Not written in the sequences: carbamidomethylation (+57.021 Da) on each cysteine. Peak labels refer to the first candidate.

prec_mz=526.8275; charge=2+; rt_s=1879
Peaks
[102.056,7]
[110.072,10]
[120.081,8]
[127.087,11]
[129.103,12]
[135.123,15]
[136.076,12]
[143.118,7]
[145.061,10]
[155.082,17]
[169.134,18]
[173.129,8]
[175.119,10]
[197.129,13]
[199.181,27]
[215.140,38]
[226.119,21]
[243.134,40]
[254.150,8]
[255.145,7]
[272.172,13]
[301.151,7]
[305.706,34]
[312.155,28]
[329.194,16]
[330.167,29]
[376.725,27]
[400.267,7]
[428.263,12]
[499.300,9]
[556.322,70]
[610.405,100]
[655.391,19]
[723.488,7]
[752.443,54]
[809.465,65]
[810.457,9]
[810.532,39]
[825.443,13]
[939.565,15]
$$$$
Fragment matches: 175.12 (y1 +R), 272.17 (y2 +P), 400.27 (y3 +K), 610.41 (y5 +PI), 305.71 (y5²⁺), 723.49 (y6 +L), 939.57 (y8 +ES), 243.13 (b2 +IE), 330.17 (b3 +S), 255.15 (y2-NH3), 312.16 (b3-H2O), 215.14 (a2), 102.06 (immonium E)
Possible sequences: {"IESLPIKPR": 0.99}
Formula: C48H85N13O13
Backbone bonds with an ion: 7 of 8
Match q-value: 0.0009
From protein: Collagen alpha-1(IX) chain (Col9a1, Q05722)
Position in protein: 201-209
Order not fixed by the main ion series: P5-I6

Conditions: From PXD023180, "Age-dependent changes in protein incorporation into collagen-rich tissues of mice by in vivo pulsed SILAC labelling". Source organism: Mus musculus. Recorded for this sample: treatment: pulsed SILAC heavy lysine diet. Protease for the digest: trypsin. Ions fragmented via HCD.